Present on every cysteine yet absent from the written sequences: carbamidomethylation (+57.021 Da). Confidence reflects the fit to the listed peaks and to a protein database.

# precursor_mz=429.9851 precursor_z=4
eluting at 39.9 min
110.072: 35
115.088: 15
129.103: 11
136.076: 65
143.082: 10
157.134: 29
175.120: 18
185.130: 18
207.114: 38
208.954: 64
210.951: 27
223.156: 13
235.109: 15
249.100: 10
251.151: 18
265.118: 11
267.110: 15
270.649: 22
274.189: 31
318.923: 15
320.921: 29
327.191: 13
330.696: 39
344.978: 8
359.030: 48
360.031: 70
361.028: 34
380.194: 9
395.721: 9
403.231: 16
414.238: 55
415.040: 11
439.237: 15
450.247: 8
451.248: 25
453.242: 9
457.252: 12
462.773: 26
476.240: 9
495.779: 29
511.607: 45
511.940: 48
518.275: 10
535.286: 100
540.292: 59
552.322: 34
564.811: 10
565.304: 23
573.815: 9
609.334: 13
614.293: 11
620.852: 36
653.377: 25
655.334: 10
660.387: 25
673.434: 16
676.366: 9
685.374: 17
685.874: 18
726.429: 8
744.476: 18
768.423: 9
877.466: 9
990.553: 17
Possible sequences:
1. IAYEHILSHLHEVR, probability 0.99
Mass error: +0.3 ppm; Matched intensity: 60%; Bonds covered: 13 of 13; Species: Homo sapiens
What each peak is:
| m/z | ion |
|---|---|
| 535.286 | y13^3+ |
| 136.076 | imm(Y) |
| 540.292 | y4 |
| 414.238 | y10^3+ |
| 511.940 | y12^3+ iso1 |
| 511.607 | y12^3+ |
| 207.114 | internal AY-28 |
| 620.852 | y10^2+ |
| 110.072 | imm(H) |
| 552.322 | y9^2+ |
| 274.189 | y2 |
| 157.134 | a2 |
| 495.779 | y8^2+ |
| 653.377 | y5 |
| 270.649 | y4^2+ |
| 185.130 | b2 |
| 251.151 | internal HI |
| 175.120 | y1 |
| 685.874 | y11^2+ iso1 |
| 685.374 | y11^2+ |
| 990.553 | y8 |
| 403.231 | y3 |
| 267.110 | internal EH |
| 235.109 | internal AY |
| 439.237 | y7^2+ |
| 223.156 | internal HI-28 |
| 327.191 | y5^2+ |
| 457.252 | y11^3+ |
| 614.293 | b5 |
| 249.100 | internal EH-18 |
| 395.721 | y6^2+ |
| 676.366 | y11-18^2+ |
| 877.466 | y7 |
| 380.194 | internal EHI |

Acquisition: Source organism: Homo sapiens. Peptides were fragmented with HCD.